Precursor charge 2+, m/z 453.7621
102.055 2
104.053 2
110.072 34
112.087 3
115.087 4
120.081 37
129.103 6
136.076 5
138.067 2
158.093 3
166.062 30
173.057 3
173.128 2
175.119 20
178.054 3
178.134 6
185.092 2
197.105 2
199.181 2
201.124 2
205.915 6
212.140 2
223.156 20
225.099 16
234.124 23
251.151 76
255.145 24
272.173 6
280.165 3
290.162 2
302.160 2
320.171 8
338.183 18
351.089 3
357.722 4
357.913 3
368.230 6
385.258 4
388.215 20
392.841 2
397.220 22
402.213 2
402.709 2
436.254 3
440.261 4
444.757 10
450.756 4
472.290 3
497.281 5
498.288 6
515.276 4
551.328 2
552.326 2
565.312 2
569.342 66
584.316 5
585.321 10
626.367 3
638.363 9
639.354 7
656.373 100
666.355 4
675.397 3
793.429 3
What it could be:
1. LHSPSPIR: 98%
Elemental formula: C40H67N13O11 | Calculated monoisotopic mass: 905.5083 Da | Precursor mass error: +1.5 ppm | Cleavages seen: 6 of 7 | Protein's organism: Homo sapiens | Precursor neutral mass: 905.510 Da | Specificity: one end was not made by the enzyme | Order taken from the database: P6-I7
Peak identities:
102.055 2 none
104.053 2 none
110.072 34 imm(H)
112.087 3 imm(R-17)
115.087 4 none
120.081 37 none
129.103 6 none
136.076 5 none
138.067 2 none
158.093 3 y1-17
166.062 30 none
173.057 3 none
173.128 2 none
175.119 20 y1
178.054 3 none
178.134 6 none
185.092 2 internal SP
197.105 2 internal HS-28
199.181 2 none
201.124 2 none
205.915 6 none
212.140 2 none
223.156 20 a2
225.099 16 internal HS
234.124 23 none
251.151 76 b2
255.145 24 none
272.173 6 none
280.165 3 none
290.162 2 none
302.160 2 none
320.171 8 b3-18
338.183 18 b3
351.089 3 none
357.722 4 none
357.913 3 none
368.230 6 y3-17
385.258 4 y3
388.215 20 y7-18^2
392.841 2 none
397.220 22 y7^2
402.213 2 none
402.709 2 none
436.254 3 none
440.261 4 none
444.757 10 prec-18^2
450.756 4 none
472.290 3 y4
497.281 5 none
498.288 6 none
515.276 4 none
551.328 2 y5-18
552.326 2 none
565.312 2 none
569.342 66 y5
584.316 5 none
585.321 10 none
626.367 3 none
638.363 9 y6-18
639.354 7 y6-17
656.373 100 y6
666.355 4 none
675.397 3 none
793.429 3 y7

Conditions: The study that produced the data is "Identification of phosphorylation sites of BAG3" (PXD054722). Sample source (organism): Homo sapiens. The study asks which BAG3 residues are phosphorylated by CaMKII, a kinase activated during proteasome inhibition. FLAG-tagged BAG3 was co-expressed in HEK293 cells with an empty Myc vector or with CaMKIIβ or CaMKIIδ (D-S) Myc constructs. BAG3 was then immunopurified and its phosphosites were mapped by LC-MS/MS. Sample details: strain: HEK293; material: cells; genotype: BAG3-FLAG + CaMKIIβ(D-S)-Myc overexpression; extract: anti-FLAG immunoprecipitate, BAG3 gel band, trypsin digest. The protease used was trypsin. The peptide ions were fragmented by HCD; the mass spectrometer was Q Exactive.